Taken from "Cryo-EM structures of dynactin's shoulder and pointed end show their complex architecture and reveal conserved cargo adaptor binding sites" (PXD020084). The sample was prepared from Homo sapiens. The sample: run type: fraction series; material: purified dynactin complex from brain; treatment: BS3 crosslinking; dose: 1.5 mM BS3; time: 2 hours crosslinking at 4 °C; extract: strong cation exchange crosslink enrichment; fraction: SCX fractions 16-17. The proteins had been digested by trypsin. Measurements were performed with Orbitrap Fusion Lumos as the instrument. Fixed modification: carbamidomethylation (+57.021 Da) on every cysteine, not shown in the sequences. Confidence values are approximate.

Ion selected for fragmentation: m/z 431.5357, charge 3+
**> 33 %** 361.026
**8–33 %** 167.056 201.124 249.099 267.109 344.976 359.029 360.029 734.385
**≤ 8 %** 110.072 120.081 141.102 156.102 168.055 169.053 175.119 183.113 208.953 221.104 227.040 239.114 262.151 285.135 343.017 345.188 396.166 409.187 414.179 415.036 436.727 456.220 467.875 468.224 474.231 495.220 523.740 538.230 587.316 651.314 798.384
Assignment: DIEHFLEM(ox)SR
Est. probability: 0.99
Precursor error: -1.1 ppm
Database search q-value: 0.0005
Measured neutral mass: 1291.585 Da
Residues whose order the peaks leave open: D1-E3
Identified fragments: imm H (110.072), imm F (120.081), y1 (175.119), a2 (201.124), y2 (262.151), y3-CH4SO (345.188), internal EHF-H2O (396.166), y3 (409.187), internal EHF (414.179), y7²⁺ (468.224), y4-CH4SO (474.231), b4 (495.220), y8-H2O²⁺ (523.740), y4 (538.230), y5-CH4SO (587.316), y5 (651.314), y6-CH4SO (734.385), y6 (798.384)